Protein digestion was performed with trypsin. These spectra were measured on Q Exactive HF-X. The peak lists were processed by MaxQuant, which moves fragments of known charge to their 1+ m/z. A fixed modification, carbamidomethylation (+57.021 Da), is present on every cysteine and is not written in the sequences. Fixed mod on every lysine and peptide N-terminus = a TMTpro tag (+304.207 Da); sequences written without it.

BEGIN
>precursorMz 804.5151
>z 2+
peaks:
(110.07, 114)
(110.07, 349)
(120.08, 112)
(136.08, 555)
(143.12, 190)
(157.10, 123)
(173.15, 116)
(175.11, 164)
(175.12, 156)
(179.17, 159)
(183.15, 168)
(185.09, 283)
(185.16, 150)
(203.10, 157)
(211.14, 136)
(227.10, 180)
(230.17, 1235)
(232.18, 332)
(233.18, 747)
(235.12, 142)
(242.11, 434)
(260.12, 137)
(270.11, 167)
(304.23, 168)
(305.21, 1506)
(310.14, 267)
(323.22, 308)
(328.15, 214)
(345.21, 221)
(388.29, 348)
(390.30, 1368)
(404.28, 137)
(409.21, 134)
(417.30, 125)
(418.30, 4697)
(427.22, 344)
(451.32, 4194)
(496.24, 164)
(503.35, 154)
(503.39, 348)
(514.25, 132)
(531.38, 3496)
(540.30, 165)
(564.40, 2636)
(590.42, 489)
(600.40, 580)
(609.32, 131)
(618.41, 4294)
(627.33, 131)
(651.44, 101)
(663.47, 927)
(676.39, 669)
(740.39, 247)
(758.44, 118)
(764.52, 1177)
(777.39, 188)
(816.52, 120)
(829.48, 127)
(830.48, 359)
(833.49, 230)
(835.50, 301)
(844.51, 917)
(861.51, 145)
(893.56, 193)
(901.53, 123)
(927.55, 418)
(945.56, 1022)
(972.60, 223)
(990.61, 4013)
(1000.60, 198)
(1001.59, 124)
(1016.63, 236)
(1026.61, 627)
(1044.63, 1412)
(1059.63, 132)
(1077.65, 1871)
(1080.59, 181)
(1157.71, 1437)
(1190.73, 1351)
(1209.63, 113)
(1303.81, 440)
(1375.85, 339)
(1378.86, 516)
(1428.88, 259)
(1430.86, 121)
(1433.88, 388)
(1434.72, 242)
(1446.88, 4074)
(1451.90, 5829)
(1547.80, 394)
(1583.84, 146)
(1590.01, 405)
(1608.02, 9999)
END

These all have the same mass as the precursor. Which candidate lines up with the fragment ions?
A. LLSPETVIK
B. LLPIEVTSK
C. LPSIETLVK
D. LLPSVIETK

The answer is A. b and y ion matches: 15 for A, 6 for B, 9 for C and 7 for D.

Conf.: 99%
Explained peaks: 157.10: SP-28 internal, 185.09: SP internal, 227.10: PE internal, 305.21: intact tag, 310.14: PET-18 internal, 328.15: PET internal, 390.30: a1, 418.30: b1, 427.22: LSPE internal, 451.32: y1, 503.39: a2, 531.38: b2, 540.30: PETVI internal, 564.40: y2, 590.42: a3, 600.40: b3-18, 618.41: b3, 663.47: y3, 764.52: y4, 816.52: a5, 844.51: b5, 893.56: y5, 927.55: b6-18, 945.56: b6, 972.60: y6-18, 990.61: y6, 1016.63: a7, 1026.61: b7-18, 1044.63: b7, 1059.63: y7-18, 1077.65: y7, 1157.71: b8, 1190.73: y8, 1608.02: parent